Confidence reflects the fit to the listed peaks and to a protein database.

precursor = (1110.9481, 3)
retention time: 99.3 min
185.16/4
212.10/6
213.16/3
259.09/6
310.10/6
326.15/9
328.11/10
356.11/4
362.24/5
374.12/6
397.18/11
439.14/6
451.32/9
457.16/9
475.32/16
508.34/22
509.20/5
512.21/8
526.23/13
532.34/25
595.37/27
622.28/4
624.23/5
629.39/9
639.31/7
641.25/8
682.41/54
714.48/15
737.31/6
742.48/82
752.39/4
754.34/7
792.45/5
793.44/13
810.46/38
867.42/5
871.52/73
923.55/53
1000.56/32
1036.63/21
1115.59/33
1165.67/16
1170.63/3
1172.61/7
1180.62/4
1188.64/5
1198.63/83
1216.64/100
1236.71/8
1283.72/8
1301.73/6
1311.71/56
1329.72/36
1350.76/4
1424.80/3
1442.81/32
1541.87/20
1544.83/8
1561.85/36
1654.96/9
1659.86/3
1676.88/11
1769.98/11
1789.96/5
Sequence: (+304.21)-GLGPIEEDTILVIDPNNAEILQSSGK(+304.21)
Probability correct: 0.99
Formula: C134[13C]14H246N32[15N]4O49; Calculated mass: 3329.8215 Da; Cleavages seen: 24 of 25; Measured neutral mass: 3329.822 Da
Fragment annotation:
  185.16 int LV-28
  212.10 int PN
  213.16 int LV
  259.09 int EE
  326.15 int PNN
  356.11 int EED-18
  362.24 b1
  374.12 int EED
  397.18 int PNNA
  451.32 y1
  475.32 b2
  508.34 y2
  526.23 int PNNAE
  532.34 b3
  595.37 y3
  629.39 b4
  639.31 int PNNAEI
  682.41 y4
  714.48 a5
  742.48 b5
  792.45 y5-18
  793.44 y5-17
  810.46 y5
  871.52 b6
  923.55 y6
  1000.56 b7
  1036.63 y7
  1115.59 b8
  1165.67 y8
  1188.64 a9
  1198.63 b9-18
  1216.64 b9
  1236.71 y9
  1301.73 a10
  1311.71 b10-18
  1329.72 b10
  1350.76 y10
  1424.80 b11-18
  1442.81 b11
  1541.87 b12
  1544.83 y12-17
  1561.85 y12
  1654.96 b13
  1659.86 y13-17
  1676.88 y13
  1769.98 b14
  1789.96 y14

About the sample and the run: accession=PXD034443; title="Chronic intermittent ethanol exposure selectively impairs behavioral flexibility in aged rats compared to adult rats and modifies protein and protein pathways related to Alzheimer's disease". Species sampled: Rattus norvegicus. Conditions of this sample: material: hippocampus; time: aged (70 weeks old at start); tmt mix: ethanol gavage and water gavage rats; fraction: 21. The protease here was trypsin. The instrument used was Q Exactive HF.